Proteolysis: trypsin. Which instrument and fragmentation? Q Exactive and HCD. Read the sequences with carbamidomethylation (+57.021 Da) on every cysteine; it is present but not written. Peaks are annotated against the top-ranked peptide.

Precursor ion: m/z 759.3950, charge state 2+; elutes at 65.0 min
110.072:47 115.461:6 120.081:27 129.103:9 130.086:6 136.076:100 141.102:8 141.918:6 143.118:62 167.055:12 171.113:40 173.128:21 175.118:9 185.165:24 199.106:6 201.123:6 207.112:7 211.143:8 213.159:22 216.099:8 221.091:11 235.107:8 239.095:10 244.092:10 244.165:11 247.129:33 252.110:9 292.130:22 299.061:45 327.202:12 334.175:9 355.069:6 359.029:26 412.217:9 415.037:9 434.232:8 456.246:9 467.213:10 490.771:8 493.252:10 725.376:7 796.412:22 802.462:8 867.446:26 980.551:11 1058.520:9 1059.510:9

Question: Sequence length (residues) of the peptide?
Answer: Number of residues: 15.

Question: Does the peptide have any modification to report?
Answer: No, there is none to report.

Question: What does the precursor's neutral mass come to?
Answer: 1516.775 Da, which is the difference m/z − 1.00728 multiplied by 2.

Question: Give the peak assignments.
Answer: {"136.076": "Imm-Y", "247.129": "y2", "867.446": "b9", "185.165": "a2", "796.412": "b8", "213.159": "b2", "292.130": "int AYG", "327.202": "b3", "980.551": "b10", "467.213": "y4", "412.217": "int PTAAA", "456.246": "b4", "334.175": "int YGL", "725.376": "b7"}

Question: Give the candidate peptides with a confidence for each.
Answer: VINEPTAAALAYGLD, 0.99

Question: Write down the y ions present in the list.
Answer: y2 and y4.

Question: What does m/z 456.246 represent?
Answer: The ion at m/z 456.246 is b4, corresponding to the first 4 residues (VINE), charge 1+.